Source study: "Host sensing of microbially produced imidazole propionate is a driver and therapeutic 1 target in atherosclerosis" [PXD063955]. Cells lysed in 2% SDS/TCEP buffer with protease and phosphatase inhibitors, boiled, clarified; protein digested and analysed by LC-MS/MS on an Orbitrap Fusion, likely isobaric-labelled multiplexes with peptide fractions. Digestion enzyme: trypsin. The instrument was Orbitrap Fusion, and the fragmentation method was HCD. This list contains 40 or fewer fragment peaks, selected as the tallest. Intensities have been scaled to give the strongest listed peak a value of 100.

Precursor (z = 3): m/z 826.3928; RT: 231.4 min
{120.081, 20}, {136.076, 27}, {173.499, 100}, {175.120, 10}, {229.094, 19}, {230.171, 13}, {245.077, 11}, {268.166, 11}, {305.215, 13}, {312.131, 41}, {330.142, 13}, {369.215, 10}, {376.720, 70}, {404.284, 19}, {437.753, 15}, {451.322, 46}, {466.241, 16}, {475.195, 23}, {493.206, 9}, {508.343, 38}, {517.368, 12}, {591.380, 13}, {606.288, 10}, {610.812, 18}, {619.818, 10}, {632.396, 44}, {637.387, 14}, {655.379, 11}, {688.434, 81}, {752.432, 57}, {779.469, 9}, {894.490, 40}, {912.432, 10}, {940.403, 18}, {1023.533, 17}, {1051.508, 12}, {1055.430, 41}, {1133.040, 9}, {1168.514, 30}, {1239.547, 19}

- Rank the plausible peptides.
  1. [TMTpro]-VIDFDENTALDDTEEGSFR (0.99)

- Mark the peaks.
  175.120 -> y1 | 466.241 -> y4 | 940.403 -> y8 | 1055.430 -> y9 | 1168.514 -> y10 | 1239.547 -> y11 | 404.284 -> b1 | 517.368 -> b2 | 632.396 -> b3 | 779.469 -> b4 | 894.490 -> b5 | 1023.533 -> b6 | 120.081 -> imm F | 305.215 -> whole tag